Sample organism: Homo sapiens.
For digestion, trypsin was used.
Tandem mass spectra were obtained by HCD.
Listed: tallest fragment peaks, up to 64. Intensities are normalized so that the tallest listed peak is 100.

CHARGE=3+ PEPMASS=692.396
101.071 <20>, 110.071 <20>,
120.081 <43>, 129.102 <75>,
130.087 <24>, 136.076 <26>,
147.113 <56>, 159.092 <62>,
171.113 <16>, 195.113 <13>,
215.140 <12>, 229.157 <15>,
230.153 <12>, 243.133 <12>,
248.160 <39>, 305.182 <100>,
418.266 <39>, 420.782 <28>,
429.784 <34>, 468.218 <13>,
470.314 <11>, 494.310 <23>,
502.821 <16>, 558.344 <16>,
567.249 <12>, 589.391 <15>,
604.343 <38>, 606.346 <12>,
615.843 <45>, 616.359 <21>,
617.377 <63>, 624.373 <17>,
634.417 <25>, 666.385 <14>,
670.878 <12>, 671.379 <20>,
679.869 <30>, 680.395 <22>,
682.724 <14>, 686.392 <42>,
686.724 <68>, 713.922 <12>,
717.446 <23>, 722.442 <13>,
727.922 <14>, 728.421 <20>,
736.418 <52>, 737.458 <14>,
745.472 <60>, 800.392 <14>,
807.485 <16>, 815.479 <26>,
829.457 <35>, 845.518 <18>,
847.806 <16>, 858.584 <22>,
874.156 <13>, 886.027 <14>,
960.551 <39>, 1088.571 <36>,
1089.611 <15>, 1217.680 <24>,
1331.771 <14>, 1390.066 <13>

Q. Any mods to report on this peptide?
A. No, nothing to report.

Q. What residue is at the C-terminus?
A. Lysine, K.

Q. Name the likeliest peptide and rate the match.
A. VRLTFKLEQDQLWIGTK
Assignment confidence: 99%

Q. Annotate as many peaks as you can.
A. 147.11 y1, 248.16 y2, 305.18 y3, 418.27 y4, 604.34 y5, 1088.57 y9, 470.31 b4, 617.38 b5, 745.47 b6, 429.78 b7^2, 615.84 b10^2, 679.87 b11^2, 736.42 b12^2, 829.46 b13^2, 129.10 y1-18, 130.09 y1-17, 230.15 y2-18, 120.08 b2-17^2, 686.39 precursor-18^3, 686.72 precursor-17^3, 171.11 internal IG, 215.14 internal LT, 243.13 internal LE, 101.07 immonium Q, 159.09 immonium W

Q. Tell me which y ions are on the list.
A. y1, y2, y3, y4, y5 and y9.

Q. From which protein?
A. Ubiquitin domain-containing protein UBFD1 (UBFD1, O14562), residues 229 to 245.

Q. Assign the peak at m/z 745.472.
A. That's b6 at m/z 745.472, in other words the first 6 residues (VRLTFK), charge 1+.